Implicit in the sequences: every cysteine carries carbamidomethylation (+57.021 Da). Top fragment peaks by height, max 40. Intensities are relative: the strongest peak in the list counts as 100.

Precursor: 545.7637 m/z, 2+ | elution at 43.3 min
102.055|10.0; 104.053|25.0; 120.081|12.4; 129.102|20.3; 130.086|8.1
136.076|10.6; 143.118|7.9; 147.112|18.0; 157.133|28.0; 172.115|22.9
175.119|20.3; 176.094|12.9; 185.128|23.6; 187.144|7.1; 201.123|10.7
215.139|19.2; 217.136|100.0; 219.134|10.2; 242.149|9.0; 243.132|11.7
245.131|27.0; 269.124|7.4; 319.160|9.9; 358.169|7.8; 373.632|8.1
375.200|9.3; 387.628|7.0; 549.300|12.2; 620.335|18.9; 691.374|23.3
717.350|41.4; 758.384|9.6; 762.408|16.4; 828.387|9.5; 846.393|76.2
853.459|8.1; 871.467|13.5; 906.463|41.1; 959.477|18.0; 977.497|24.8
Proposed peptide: MLEGDGLAER 0.99
Mods: none
Formula: C44H75N13O17S
Error: +0.4 ppm
Intensity explained: 56%
Cleavages seen: 5 of 9
Observed mass: 1089.513 Da
Residues the ladder does not order: G4-L7, A8-E9
Ions assigned: 102.06 = immonium E, 104.05 = immonium M, 157.13 = LA-CO internal, 175.12 = y1, 185.13 = LA internal, 215.14 = LE-CO internal, 217.14 = a2, 242.15 = GLA internal, 243.13 = LE internal, 245.13 = b2, 358.17 = y3-NH3, 375.20 = y3, 717.35 = y7, 828.39 = y8-H2O, 846.39 = y8, 959.48 = y9

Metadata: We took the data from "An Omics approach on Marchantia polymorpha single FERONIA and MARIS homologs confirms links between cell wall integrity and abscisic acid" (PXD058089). The sample originates from Marchantia polymorpha. Conditions of this sample: run type: fraction series; material: thallus with rhizoids; pooled conditions: Tak-1, Tak-2, Mpfer-1, Mpmri-1; extract: strong cation exchange fractionation; fraction: SCX fraction 5. The enzyme used for digestion was trypsin. Fragmentation: HCD; instrument: Q Exactive Plus.